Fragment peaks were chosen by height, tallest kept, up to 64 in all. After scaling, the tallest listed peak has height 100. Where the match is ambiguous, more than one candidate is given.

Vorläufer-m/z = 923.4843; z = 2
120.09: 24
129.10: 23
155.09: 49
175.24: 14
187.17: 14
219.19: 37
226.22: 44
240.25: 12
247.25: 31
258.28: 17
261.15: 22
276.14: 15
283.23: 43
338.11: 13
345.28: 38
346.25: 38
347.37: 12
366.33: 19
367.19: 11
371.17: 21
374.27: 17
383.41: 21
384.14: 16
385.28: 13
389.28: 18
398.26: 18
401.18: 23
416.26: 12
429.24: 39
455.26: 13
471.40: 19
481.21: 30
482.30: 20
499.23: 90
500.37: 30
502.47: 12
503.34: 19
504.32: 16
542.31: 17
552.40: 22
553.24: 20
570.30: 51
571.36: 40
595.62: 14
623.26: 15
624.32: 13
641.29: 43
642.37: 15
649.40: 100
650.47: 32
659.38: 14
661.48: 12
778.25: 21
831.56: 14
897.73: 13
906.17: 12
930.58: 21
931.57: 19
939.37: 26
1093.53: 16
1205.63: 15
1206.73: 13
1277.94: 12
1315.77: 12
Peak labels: y_1-H2O (129.10), b_2 (155.09), b_3 (226.22), y_2-H2O (258.28), y_2 (276.14), b_4 (283.23), b_5 (384.14), y_3 (389.28), b_6-H2O (481.21), b_6 (499.23), b_6 isotope (500.37), a_7 (542.31), y_4 (552.40), b_7 (570.30), b_8-H2O (623.26), b_8 (641.29), b_8 isotope (642.37), y_5 (649.40), y_5 isotope (650.47), y_10 (1205.63), y_10 isotope (1206.73)
Peptide candidates:
* (+26.02)-AGAGTDAAIDSLKPYLEK: high
Modified residues: an acetaldehyde adduct on the N-terminus
Monoisotopic mass: 1844.9520 Da
Intensity explained: 46%
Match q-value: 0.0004

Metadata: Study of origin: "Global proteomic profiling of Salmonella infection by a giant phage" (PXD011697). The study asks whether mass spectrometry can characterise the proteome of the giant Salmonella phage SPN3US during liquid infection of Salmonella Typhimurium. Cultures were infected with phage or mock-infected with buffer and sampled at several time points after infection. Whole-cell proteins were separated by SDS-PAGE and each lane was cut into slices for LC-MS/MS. Cells pelleted, boiled in SDS buffer, separated on 12% SDS-PAGE, each lane cut into six slices, reduced (TCEP), alkylated (iodoacetamide), trypsin digested in gel; HPLC-ESI-MS/MS on Orbitrap Fusion Lumos. The sample: organism: Salmonella enterica serovar Typhimurium; material: cells; medium: M9CA medium with glucose. Protein digestion was performed with trypsin. Which instrument? Orbitrap Fusion Lumos. Expect fragment mass errors of up to 0.5 m/z.